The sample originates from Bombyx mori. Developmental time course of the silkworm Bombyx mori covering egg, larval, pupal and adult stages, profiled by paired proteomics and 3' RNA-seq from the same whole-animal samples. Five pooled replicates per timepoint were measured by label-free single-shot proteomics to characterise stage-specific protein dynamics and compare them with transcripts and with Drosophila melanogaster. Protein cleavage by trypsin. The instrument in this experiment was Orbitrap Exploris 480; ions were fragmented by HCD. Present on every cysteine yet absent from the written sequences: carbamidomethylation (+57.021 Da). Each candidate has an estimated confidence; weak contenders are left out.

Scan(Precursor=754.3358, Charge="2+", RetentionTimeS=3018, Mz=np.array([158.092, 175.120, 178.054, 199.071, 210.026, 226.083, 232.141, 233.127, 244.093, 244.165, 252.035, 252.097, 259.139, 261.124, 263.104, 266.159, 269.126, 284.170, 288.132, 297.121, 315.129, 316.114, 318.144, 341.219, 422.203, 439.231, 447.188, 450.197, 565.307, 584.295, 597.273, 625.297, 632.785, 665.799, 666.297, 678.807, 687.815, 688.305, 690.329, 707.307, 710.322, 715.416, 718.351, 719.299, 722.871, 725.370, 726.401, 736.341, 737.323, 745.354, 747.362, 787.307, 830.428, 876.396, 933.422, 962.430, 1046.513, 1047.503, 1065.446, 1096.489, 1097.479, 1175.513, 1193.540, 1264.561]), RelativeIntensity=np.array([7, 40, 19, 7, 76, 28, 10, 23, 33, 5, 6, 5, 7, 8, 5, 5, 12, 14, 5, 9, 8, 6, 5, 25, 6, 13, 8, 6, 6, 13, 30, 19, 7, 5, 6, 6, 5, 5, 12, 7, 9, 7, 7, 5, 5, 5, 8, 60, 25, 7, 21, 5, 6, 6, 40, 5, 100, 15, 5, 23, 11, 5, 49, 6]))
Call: ENAPYGEYGGWHK
Confidence: very strong, 99%
Modified residues: none
Formula: C69H90N18O21
Bonds covered: 8 of 12
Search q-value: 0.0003
Residues the ladder does not order: E1-N2, G9-W11, H12-K13
Ion assignments: y10 1193.540 | y8 933.422 | b2 244.093 | y10^2 597.273 | b2-H2O 226.083 | y9 1096.489 | y6 747.362 | y2 284.170 | y5 584.295 | b3-H2O 297.121 | b3 315.129 | internal-PYGE 447.188 | y11^2 632.785 | y7 876.396 | y11 1264.561 | y2-H2O 266.159 | y10-H2O 1175.513 | internal-PYG 318.144